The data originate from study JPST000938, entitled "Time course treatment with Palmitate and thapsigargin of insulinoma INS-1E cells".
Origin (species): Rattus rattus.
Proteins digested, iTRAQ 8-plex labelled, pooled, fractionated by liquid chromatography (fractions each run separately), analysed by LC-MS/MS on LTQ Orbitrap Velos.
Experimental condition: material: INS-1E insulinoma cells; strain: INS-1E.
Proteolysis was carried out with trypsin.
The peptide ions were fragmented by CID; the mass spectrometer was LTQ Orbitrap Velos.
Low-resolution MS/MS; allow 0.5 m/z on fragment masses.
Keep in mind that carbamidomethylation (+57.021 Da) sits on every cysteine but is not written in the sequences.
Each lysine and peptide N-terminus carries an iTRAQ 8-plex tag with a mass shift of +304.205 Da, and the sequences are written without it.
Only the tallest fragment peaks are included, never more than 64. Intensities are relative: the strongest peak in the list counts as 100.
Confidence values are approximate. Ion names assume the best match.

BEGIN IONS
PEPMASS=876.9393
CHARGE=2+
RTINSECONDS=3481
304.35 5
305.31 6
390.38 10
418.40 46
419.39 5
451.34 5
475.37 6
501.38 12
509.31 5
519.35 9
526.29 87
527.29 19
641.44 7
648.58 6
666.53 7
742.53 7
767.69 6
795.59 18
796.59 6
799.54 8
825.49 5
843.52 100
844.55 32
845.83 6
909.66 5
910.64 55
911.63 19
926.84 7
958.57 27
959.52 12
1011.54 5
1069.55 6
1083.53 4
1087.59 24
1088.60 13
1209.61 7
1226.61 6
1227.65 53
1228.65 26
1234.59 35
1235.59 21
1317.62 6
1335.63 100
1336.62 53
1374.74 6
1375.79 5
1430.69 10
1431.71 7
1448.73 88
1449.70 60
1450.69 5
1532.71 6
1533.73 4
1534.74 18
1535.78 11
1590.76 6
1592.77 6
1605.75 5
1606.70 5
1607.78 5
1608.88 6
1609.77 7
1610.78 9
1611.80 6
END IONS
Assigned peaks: 526.29 y4 | 641.44 y5 +D | 742.53 y6 +T | 843.52 y7 +T | 958.57 y8 +D | 1087.59 y9 +E | 1234.59 y10 +F | 1335.63 y11 +T | 418.40 b1 +L | 519.35 b2 +T | 666.53 b3 +F | 795.59 b4 +E | 910.64 b5 +D | 1011.54 b6 +T | 1227.65 b8 +TD | 1374.74 b9 +F | 509.31 y4-NH3 | 825.49 y7-H2O | 1069.55 y9-H2O | 1317.62 y11-H2O | 501.38 b2-H2O | 648.58 b3-H2O | 1209.61 b8-H2O | 390.38 a1 | 767.69 a4 | 419.39 b1+i | 527.29 y4+i | 796.59 b4+i | 844.55 y7+i | 911.63 b5+i | 959.52 y8+i | 1088.60 y9+i | 1228.65 b8+i | 1235.59 y10+i | 1336.62 y11+i | 1375.79 b9+i
Putative IDs:
1. LTFEDTTDFFGR (confident, 99%)
Modified residues: only the fixed ones
Formula: C73[13C]7H117N18[15N]O25
Calculated mass: 1751.8673 Da
Error: -1.9 ppm
Bonds covered: 9 of 11
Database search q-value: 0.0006